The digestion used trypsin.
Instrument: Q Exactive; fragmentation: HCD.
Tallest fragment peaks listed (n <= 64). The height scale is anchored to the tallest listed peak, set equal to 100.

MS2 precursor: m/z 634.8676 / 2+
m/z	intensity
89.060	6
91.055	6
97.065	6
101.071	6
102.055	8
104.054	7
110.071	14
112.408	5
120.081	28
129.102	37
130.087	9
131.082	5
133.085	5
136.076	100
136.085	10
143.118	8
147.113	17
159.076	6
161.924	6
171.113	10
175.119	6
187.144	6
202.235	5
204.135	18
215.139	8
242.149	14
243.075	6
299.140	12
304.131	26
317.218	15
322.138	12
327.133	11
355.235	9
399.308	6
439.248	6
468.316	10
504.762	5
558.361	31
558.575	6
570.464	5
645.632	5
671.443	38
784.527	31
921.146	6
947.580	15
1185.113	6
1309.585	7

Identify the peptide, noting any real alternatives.
ASYYLIGALLGK
Certainty: 99%

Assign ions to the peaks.
mz,ion
147.113,y1
204.135,y2
317.218,y3
558.361,y6
671.443,y7
784.527,y8
159.076,b2
322.138,b3
129.102,y1-H2O
130.087,y1-NH3
304.131,b3-H2O
131.082,a2
143.118,IG-CO internal
171.113,IG internal
242.149,IGA internal
299.140,YY-CO internal
327.133,YY internal
355.235,LIGA internal
136.076,Imm-Y

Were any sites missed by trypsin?
Missed cleavages: none.